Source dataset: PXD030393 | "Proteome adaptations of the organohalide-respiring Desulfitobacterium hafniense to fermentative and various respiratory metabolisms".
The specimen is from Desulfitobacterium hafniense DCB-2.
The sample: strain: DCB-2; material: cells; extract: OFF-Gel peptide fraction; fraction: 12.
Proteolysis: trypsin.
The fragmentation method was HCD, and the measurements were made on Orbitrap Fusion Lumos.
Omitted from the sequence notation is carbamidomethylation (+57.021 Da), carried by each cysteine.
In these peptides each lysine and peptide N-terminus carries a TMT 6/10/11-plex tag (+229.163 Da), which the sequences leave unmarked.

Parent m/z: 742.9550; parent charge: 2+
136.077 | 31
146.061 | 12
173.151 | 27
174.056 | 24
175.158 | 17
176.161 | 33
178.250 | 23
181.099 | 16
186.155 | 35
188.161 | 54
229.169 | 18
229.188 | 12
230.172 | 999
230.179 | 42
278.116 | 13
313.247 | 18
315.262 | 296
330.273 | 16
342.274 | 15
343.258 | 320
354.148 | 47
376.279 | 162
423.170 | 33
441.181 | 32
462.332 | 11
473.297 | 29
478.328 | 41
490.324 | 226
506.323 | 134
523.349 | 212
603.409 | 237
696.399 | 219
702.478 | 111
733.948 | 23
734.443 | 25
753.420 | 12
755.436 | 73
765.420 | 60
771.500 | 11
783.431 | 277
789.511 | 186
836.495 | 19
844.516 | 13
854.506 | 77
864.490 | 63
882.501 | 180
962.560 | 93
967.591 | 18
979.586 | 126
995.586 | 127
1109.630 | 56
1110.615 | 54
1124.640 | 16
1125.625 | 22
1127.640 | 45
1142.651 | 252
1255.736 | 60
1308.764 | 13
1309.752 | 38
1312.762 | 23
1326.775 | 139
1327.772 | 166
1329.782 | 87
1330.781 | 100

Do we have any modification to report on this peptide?
Yes. Modification list: oxidation to kynurenine on W3.

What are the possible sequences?
IYW[+3.9949]SVLNK - 90%

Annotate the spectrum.
| m/z | ion |
|---|---|
| 136.077 | Y immonium |
| 230.172 | whole tag |
| 278.116 | int(W[+3.9949]S) |
| 315.262 | a1 |
| 343.258 | b1 |
| 354.148 | int(YW[+3.9949]) |
| 376.279 | y1 |
| 423.170 | int(YW[+3.9949]S-H2O) |
| 441.181 | int(YW[+3.9949]S) |
| 473.297 | y2-NH3 |
| 478.328 | a2 |
| 490.324 | y2 |
| 506.323 | b2 |
| 603.409 | y3 |
| 696.399 | b3 |
| 702.478 | y4 |
| 733.948 | prec-H2O(2+) |
| 734.443 | prec-NH3(2+) |
| 755.436 | a4 |
| 765.420 | b4-H2O |
| 771.500 | y5-H2O |
| 783.431 | b4 |
| 789.511 | y5 |
| 854.506 | a5 |
| 864.490 | b5-H2O |
| 882.501 | b5 |
| 962.560 | y6-NH3 |
| 967.591 | a6 |
| 979.586 | y6 |
| 995.586 | b6 |
| 1109.630 | b7 |
| 1124.640 | y7-H2O |
| 1125.625 | y7-NH3 |
| 1142.651 | y7 |

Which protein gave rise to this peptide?
CTP synthase (pyrG, Q24MK9), residues 94 to 101.

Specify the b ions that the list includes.
b1, b2, b3, b4, b5, b6 and b7.

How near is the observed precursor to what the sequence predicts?
The calculated m/z comes out at 742.9475, for an error of +10.1 ppm.

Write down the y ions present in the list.
y1, y2, y3, y4, y5, y6 and y7.